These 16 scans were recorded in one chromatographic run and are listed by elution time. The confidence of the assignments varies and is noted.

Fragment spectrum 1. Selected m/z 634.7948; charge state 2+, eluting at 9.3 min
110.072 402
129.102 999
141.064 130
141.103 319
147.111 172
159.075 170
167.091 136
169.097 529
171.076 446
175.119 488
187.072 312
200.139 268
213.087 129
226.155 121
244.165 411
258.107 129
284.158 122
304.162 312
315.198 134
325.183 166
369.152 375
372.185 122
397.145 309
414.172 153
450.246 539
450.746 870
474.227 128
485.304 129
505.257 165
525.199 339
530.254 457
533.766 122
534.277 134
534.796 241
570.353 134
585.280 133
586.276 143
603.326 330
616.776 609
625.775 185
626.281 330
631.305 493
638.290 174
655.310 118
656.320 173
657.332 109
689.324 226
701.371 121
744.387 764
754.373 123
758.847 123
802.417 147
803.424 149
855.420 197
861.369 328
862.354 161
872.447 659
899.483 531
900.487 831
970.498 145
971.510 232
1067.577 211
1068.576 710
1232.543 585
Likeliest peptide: SDGHQLTPEER, probability 99%
Molecular formula: C51H81N17O21
Fragment ions:
* 744.387 = y(6)
* 872.447 = y(7)
* 631.305 = y(5)
* 175.119 = y(1)
* 530.254 = y(4)
* 110.072 = H immonium
* 369.152 = a(4)
* 525.199 = b(5)
* 626.281 = precursor-NH3^2
* 304.162 = y(2)
* 397.145 = b(4)
* 855.420 = y(7)-NH3
* 638.290 = b(6)
* 505.257 = y(8)^2
* 533.766 = y(9)^2

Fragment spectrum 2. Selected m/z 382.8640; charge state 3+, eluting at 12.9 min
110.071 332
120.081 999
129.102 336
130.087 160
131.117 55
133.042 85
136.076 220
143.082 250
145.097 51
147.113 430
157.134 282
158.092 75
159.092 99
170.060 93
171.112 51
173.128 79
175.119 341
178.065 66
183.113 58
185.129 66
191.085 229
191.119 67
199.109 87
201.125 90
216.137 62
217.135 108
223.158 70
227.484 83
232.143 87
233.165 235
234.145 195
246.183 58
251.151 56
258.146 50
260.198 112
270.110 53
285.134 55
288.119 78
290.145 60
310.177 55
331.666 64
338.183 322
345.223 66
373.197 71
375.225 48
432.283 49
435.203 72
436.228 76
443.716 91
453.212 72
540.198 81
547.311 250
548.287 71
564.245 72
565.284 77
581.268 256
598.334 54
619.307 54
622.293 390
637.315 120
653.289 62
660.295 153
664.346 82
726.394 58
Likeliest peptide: FLC[Carbamidomethyl]QNHISK, probability 99%
Molecular formula: C50H79N15O14S
Fragment ions:
* 120.081 = F immonium
* 147.113 = y(1)
* 129.102 = y(1)-H2O
* 110.071 = H immonium
* 338.183 = int(HIS)
* 233.165 = a(2)
* 234.145 = y(2)
* 130.087 = y(1)-NH3
* 443.716 = y(7)^2
* 133.042 = C(cam) immonium
* 540.198 = int(C[Carbamidomethyl]QNH)
* 435.203 = y(7)-NH3^2
* 216.137 = y(2)-H2O
* 726.394 = y(6)
* 598.334 = y(5)

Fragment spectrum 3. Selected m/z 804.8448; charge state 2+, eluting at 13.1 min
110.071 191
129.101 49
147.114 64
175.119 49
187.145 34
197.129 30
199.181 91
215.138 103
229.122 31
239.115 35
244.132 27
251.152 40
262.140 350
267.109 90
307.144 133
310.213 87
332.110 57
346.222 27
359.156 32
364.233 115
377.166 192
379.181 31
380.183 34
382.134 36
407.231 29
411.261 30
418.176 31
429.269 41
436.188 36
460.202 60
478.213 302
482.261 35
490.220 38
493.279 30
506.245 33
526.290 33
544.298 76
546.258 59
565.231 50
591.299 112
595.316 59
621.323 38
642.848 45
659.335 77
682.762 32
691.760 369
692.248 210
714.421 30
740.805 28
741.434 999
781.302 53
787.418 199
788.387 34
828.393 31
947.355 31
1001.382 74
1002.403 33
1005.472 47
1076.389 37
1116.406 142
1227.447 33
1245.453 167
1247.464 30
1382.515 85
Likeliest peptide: IIHEDGYSEEEC[Carbamidomethyl]K, probability 99%
Molecular formula: C67H101N17O27S
Fragment ions:
* 691.760 = y(11)^2
* 110.071 = H immonium
* 1245.453 = y(10)
* 1116.406 = y(9)
* 307.144 = y(2)
* 364.233 = b(3)
* 199.181 = a(2)
* 1382.515 = y(11)
* 1001.382 = y(8)
* 147.114 = y(1)
* 781.302 = y(6)
* 565.231 = y(4)
* 129.101 = y(1)-H2O
* 436.188 = y(3)
* 382.134 = int(HED)
* 1227.447 = y(10)-H2O
* 682.762 = y(11)-H2O^2
* 828.393 = b(7)
* 418.176 = y(3)-H2O
* 493.279 = b(4)
* 346.222 = b(3)-H2O

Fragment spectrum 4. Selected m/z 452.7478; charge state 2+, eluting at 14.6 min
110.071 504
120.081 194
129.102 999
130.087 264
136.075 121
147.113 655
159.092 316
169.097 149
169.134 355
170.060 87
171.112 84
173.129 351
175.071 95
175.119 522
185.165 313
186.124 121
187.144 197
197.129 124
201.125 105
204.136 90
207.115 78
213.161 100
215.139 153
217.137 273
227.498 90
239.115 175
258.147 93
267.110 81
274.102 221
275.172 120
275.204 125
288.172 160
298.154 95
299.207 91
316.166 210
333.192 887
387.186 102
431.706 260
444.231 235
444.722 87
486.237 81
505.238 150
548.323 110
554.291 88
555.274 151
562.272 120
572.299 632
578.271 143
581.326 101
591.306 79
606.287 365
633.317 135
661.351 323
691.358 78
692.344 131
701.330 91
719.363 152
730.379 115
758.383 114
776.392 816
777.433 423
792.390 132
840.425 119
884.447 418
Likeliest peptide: KGITGDWK, probability 99%
Molecular formula: C41H65N11O12
Fragment ions:
* 129.102 = y(1)-H2O
* 333.192 = y(2)
* 776.392 = y(7)
* 147.113 = y(1)
* 572.299 = b(6)
* 606.287 = y(5)
* 159.092 = W immonium
* 130.087 = y(1)-NH3
* 444.231 = precursor-NH3^2
* 274.102 = int(TGD)
* 316.166 = y(2)-NH3
* 719.363 = y(6)
* 555.274 = b(6)-NH3
* 505.238 = y(4)
* 169.097 = b(2)-NH3
* 186.124 = b(2)
* 758.383 = b(7)
* 387.186 = int(ITGD)
* 299.207 = b(3)
* 554.291 = b(6)-H2O

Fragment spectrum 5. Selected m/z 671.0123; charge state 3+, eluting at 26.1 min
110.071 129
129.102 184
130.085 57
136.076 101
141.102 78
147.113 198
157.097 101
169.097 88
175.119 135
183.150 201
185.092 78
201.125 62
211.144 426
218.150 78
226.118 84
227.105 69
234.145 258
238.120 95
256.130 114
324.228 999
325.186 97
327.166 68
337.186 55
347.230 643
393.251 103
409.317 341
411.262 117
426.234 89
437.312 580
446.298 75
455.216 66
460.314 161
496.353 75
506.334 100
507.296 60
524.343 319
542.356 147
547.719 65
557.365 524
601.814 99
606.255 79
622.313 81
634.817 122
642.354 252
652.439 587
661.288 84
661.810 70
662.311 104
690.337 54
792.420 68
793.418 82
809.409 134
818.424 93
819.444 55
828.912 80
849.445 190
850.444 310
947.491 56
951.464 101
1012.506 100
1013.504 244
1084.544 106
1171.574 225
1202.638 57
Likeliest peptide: KPEPELDPSSIKEVDEAK, probability 90%
Molecular formula: C87H143N21O33
Fragment ions:
* 147.113 = y(1)
* 129.102 = y(1)-H2O
* 809.409 = b(7)
* 601.814 = y(11)^2
* 818.424 = y(7)
* 169.097 = b(3)-H2O^2
* 828.912 = y(15)^2
* 218.150 = y(2)
* 201.125 = y(2)-NH3
* 1202.638 = y(11)
* 130.085 = y(1)-NH3
* 337.186 = b(3)-H2O
* 690.337 = y(6)
Apparently also in the isolation window: APSAYGGLSVSSSR [z=2] - y(1) 175.119, b(3) 256.130, b(4) 327.166, y(6) 622.313, y(8) 792.420, y(9) 849.445, y(10) 1012.506

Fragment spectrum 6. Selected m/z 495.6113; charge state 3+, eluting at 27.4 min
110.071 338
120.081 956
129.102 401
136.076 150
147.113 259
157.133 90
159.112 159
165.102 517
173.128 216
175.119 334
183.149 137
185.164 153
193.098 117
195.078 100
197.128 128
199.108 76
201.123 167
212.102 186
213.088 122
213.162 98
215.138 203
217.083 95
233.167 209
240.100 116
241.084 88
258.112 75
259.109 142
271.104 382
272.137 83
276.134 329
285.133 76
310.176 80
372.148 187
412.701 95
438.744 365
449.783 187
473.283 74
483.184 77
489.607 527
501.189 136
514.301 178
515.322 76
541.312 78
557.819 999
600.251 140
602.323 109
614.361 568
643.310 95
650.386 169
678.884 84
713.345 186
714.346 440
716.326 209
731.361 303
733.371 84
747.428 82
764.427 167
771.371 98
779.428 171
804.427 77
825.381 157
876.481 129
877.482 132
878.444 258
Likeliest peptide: QEISEINRVIQR, probability 99%
Molecular formula: C62H109N21O21
Fragment ions:
* 557.819 = y(9)^2
* 614.361 = y(10)^2
* 489.607 = precursor-H2O^3
* 175.119 = y(1)
* 449.783 = y(7)^2
* 514.301 = y(8)^2
* 240.100 = b(2)-H2O
* 241.084 = b(2)-NH3
* 678.884 = y(11)^2
* 515.322 = y(4)
* 258.112 = b(2)

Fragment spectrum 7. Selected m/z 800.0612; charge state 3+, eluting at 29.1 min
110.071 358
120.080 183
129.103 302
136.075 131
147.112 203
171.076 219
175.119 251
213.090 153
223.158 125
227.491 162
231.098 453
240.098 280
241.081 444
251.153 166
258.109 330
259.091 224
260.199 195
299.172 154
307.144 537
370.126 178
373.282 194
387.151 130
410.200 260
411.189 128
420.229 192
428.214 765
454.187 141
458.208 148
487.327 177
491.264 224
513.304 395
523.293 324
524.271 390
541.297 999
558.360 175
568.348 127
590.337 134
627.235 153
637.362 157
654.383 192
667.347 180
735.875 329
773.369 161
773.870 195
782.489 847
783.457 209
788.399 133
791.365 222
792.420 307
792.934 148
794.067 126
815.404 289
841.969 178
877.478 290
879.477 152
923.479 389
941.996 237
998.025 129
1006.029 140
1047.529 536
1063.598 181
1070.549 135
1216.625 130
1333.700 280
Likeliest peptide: EEEQEAVLHGTKPTQMVALC[Carbamidomethyl]K, probability 99%
Molecular formula: C101H168N28O35S2
Fragment ions:
* 428.214 = int(QEAV)
* 307.144 = y(2)
* 1047.529 = y(9)
* 231.098 = a(2)
* 241.081 = b(2)-H2O
* 524.271 = y(9)^2
* 110.071 = H immonium
* 735.875 = y(13)^2
* 792.420 = y(14)^2
* 129.103 = y(1)-H2O
* 877.478 = y(16)^2
* 1333.700 = y(12)
* 941.996 = y(17)^2
* 491.264 = y(4)
* 259.091 = b(2)
* 147.112 = y(1)
* 420.229 = y(3)
* 667.347 = y(12)^2
* 841.969 = y(15)^2
* 370.126 = b(3)-H2O
* 627.235 = b(5)-H2O
* 458.208 = int(PTQM)
* 1006.029 = y(18)^2
* 1070.549 = y(19)^2
* 590.337 = y(5)
* 387.151 = int(EEQ)
* 794.067 = precursor-H2O^3

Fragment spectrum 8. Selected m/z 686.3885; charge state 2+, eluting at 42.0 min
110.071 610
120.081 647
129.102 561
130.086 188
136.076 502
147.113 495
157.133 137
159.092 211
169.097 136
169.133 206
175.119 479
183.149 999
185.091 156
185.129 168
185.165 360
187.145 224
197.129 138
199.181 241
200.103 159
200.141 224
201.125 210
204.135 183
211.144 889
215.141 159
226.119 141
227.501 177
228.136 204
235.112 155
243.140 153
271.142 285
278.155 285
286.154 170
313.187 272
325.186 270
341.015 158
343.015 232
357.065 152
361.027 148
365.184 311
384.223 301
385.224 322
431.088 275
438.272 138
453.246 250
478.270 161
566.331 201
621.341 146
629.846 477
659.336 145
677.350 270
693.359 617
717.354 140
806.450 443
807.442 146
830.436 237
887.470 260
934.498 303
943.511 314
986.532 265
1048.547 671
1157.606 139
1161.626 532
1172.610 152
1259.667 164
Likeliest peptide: LPLNQISQISMK, probability 99%
Molecular formula: C60H106N16O18S
Fragment ions:
* 183.149 = a(2)
* 211.144 = b(2)
* 1048.547 = y(9)
* 693.359 = y(6)
* 129.102 = y(1)-H2O
* 1161.626 = y(10)
* 147.113 = y(1)
* 629.846 = y(11)^2
* 806.450 = y(7)
* 365.184 = y(3)
* 934.498 = y(8)
* 278.155 = y(2)
* 325.186 = int(PLN)
* 453.246 = int(PLNQ)
* 566.331 = b(5)
* 130.086 = y(1)-NH3
* 478.270 = y(4)
* 621.341 = y(11)-NH3^2
* 438.272 = b(4)

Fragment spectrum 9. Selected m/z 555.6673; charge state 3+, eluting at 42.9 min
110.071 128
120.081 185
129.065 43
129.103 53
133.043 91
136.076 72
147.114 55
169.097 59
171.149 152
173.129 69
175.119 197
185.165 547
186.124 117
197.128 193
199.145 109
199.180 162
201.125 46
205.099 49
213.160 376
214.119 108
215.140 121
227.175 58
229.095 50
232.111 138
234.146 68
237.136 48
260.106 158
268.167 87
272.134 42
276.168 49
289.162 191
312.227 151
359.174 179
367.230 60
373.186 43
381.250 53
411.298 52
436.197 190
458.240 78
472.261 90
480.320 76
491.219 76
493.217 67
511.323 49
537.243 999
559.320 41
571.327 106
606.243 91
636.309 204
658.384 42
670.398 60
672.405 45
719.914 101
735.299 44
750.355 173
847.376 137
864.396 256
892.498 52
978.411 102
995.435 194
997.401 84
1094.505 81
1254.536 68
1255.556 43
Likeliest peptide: LLGALC[Carbamidomethyl]LQRPPLVSK, probability 60%
Fragment ions:
* 199.180 = a(2)
* 215.140 = y(4)-NH3^2
* 719.914 = y(13)^2
* 133.043 = C(cam) immonium
* 234.146 = y(2)
* 227.175 = b(2)
* 147.114 = y(1)
* 129.103 = y(1)-H2O
* 658.384 = b(12)-NH3^2

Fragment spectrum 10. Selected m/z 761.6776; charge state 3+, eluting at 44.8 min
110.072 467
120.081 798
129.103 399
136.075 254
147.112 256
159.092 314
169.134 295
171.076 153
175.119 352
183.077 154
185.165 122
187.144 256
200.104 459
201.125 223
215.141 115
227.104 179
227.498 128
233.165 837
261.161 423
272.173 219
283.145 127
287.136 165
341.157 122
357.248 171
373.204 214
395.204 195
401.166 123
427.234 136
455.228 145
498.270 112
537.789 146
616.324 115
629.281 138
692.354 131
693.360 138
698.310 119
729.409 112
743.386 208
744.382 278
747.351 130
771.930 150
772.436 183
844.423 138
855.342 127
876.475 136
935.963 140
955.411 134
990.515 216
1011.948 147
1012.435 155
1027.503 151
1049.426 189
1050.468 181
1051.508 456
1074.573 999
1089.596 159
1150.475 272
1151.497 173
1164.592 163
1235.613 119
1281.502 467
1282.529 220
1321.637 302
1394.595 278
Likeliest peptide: FLLDGDEVIMTGHC[Carbamidomethyl]QGDGYR, probability 90%
Molecular formula: C97H147N27O33S2
Fragment ions:
* 233.165 = a(2)
* 120.081 = F immonium
* 110.072 = H immonium
* 1281.502 = y(11)
* 261.161 = b(2)
* 175.119 = y(1)
* 1394.595 = y(12)
* 1150.475 = y(10)
* 136.075 = Y immonium
* 395.204 = y(3)
* 1049.426 = y(9)
* 1011.948 = y(18)^2
* 955.411 = y(17)^2
* 855.342 = y(7)
* 401.166 = int(LDGD)

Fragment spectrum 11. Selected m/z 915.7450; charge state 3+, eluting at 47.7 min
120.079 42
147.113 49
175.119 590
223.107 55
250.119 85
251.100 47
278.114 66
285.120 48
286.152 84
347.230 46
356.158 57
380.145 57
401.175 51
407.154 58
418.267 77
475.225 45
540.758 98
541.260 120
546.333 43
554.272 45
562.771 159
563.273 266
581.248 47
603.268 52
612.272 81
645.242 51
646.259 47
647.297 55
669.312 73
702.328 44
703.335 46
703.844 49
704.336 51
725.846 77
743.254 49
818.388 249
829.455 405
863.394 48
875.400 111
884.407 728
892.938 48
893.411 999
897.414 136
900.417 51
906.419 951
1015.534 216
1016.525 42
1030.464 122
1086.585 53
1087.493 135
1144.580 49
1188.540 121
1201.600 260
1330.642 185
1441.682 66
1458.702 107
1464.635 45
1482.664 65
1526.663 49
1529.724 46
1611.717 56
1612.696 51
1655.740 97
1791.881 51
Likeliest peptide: NYEASVDSLTFC[Carbamidomethyl]AVTGPDPSEEAGTK, probability 90%
Molecular formula: C116H177N29O46S
Fragment ions:
* 818.388 = y(8)
* 1087.493 = y(11)
* 1030.464 = y(10)
* 1188.540 = y(12)
* 250.119 = a(2)
* 278.114 = b(2)
* 407.154 = b(3)
* 147.113 = y(1)
* 703.335 = y(7)-H2O
* 120.079 = F immonium
Apparently also in the isolation window: GGSTAQEGEWPWQASLK [z=2] - y(3) 347.230, y(4) 418.267, y(7) 829.455, y(8) 1015.534, y(9) 1144.580, y(10) 1201.600, y(11) 1330.642, y(12) 1458.702

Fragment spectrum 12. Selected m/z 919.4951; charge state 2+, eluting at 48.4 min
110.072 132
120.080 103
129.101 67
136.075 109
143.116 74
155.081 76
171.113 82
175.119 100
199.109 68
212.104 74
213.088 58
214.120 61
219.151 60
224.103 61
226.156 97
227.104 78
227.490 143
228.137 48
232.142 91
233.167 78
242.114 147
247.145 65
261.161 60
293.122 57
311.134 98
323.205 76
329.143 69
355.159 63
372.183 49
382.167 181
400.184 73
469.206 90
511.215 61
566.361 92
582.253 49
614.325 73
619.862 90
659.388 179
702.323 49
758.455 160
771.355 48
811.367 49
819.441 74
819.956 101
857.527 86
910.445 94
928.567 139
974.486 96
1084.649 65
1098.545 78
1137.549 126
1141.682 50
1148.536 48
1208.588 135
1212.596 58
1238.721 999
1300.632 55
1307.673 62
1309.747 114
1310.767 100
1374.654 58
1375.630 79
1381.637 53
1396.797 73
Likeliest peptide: [Acetyl]-ASPGSSAPGGVAVVGSGLIGR, probability 99%
Molecular formula: C78H132N24O27
Fragment ions:
* 1238.721 = y(14)
* 659.388 = y(7)
* 758.455 = y(8)
* 242.114 = int(SPG)
* 928.567 = y(10)
* 1309.747 = y(15)
* 175.119 = y(1)
* 232.142 = y(2)
* 619.862 = y(14)^2
* 857.527 = y(9)
* 212.104 = int(PGG)
* 819.441 = y(19)^2
* 1396.797 = y(16)
* 400.184 = int(PGSSA)
* 1084.649 = y(12)
* 355.159 = b(4)
* 511.215 = b(6)-H2O
* 224.103 = int(SPG-H2O)
* 214.120 = int(GGV)
* 1141.682 = y(13)
* 811.367 = b(10)
* 582.253 = b(7)-H2O
* 228.137 = int(GVA)

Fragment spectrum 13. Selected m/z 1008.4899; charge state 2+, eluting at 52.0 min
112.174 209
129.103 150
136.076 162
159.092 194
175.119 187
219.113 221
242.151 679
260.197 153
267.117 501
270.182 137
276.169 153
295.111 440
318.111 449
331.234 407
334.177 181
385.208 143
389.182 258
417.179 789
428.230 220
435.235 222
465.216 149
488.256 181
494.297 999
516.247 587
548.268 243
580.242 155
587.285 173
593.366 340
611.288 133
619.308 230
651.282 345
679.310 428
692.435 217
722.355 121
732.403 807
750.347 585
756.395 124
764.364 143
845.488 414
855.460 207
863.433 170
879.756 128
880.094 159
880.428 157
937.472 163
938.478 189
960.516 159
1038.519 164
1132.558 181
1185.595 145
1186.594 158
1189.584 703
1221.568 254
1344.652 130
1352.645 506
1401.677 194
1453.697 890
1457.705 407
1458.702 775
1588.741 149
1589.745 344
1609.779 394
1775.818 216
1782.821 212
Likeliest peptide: LQWMGGGTFTGEALQYTR, probability 90%
Molecular formula: C90H134N24O27S
Fragment ions:
* 242.151 = b(2)
* 1457.705 = y(14)
* 428.230 = b(3)
* 159.092 = W immonium
* 938.478 = y(8) iso1
* 175.119 = y(1)
* 863.433 = y(7)-NH3
* 1038.519 = y(9)
* 937.472 = y(8)
* 136.076 = Y immonium
* 1186.594 = y(10) iso1
* 276.169 = y(2)
* 1588.741 = y(15)
* 1185.595 = y(10)

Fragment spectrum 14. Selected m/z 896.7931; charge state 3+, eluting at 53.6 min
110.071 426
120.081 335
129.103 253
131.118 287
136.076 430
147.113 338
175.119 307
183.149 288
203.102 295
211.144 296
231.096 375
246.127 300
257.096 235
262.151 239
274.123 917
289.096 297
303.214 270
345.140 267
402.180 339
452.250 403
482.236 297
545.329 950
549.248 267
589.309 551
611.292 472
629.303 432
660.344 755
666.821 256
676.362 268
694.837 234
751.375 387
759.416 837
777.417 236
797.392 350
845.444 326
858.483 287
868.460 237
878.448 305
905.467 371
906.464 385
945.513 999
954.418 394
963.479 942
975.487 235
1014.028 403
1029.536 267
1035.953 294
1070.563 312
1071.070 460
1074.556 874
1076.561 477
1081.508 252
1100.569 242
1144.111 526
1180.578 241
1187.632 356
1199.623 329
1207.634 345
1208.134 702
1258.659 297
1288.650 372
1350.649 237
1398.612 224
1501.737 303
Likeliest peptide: IC[Carbamidomethyl]QFLSRPLGEEALESVVAHSAFK, probability 99%
Molecular formula: C120H190N32O36S
Fragment ions:
* 945.513 = y(9)
* 274.123 = b(2)
* 1074.556 = y(10)
* 759.416 = y(7)
* 660.344 = y(6)
* 1208.134 = y(22)^2
* 589.309 = y(5)
* 1144.111 = y(21)^2
* 1071.070 = y(20)^2 iso1
* 110.071 = H immonium
* 1014.028 = y(19)^2
* 452.250 = y(4)
* 751.375 = b(13)^2
* 906.464 = b(7) iso1
* 905.467 = b(7)
* 1187.632 = y(11)
* 402.180 = b(3)
* 147.113 = y(1)
* 120.081 = F immonium
* 1199.623 = y(22)-NH3^2
* 1070.563 = y(20)^2
* 1501.737 = b(13)
* 246.127 = a(2)
* 1258.659 = y(12)
* 289.096 = int(C[Carbamidomethyl]Q)
* 211.144 = int(PL)
* 183.149 = int(PL-CO)
* 858.483 = y(8)
* 549.248 = b(4)
* 129.103 = y(1)-H2O

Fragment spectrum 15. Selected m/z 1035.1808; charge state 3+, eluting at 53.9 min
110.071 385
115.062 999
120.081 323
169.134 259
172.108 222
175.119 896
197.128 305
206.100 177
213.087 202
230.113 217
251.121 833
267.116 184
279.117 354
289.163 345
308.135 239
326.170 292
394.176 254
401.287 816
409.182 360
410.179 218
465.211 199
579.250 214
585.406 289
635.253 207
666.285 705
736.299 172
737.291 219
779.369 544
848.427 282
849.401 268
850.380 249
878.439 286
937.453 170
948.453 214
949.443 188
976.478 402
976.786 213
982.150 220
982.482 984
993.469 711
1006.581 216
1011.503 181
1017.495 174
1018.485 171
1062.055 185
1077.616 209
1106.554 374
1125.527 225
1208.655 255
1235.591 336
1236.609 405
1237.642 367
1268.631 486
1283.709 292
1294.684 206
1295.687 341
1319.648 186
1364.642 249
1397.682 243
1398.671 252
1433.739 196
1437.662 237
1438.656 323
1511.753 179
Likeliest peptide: DSAPVLEGLKEEEITQEEIDVLSNAC[Carbamidomethyl]SK, probability 90%
Molecular formula: C130H215N33O52S
Fragment ions:
* 993.469 = y(9)
* 666.285 = y(6)
* 779.369 = y(7)
* 1268.631 = b(12)
* 1106.554 = y(10)
* 1235.591 = y(11)
* 878.439 = y(8)
* 394.176 = y(3)
* 1364.642 = y(12)
* 1397.682 = b(13)
* 579.250 = y(5)
* 465.211 = y(4)

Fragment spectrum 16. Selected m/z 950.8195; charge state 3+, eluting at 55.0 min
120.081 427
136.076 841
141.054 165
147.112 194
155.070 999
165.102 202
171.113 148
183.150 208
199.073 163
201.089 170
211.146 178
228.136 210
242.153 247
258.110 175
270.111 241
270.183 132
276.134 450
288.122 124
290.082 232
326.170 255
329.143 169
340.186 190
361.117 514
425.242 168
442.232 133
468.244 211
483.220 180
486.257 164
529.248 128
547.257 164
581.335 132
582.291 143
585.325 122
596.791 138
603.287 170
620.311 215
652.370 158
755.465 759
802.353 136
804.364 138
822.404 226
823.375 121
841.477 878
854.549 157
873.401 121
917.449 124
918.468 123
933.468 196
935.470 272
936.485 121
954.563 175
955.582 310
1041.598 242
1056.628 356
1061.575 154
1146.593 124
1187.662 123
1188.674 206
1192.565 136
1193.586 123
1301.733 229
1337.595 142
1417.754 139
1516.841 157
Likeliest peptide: AESIMFQTWGADVINMTTVPEVVLAK, probability 90%
Molecular formula: C128H204N30O39S2
Fragment ions:
* 841.477 = y(16)-H2O^2
* 755.465 = y(7)
* 120.081 = F immonium
* 1056.628 = y(10)
* 955.582 = y(9)
* 326.170 = int(VPE)
* 270.111 = b(3)-H2O
* 1301.733 = y(12)
* 147.112 = y(1)
* 201.089 = b(2)
* 425.242 = int(VPEV)
* 854.549 = y(8)
* 1337.595 = b(12)
* 442.232 = int(DVIN)
* 288.122 = b(3)
* 1187.662 = y(11)
* 585.325 = y(11)-H2O^2

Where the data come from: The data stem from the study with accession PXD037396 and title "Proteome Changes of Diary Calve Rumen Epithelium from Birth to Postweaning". The sample was prepared from Bos taurus. Digestion: trypsin. Acquisition: HCD on Q Exactive HF.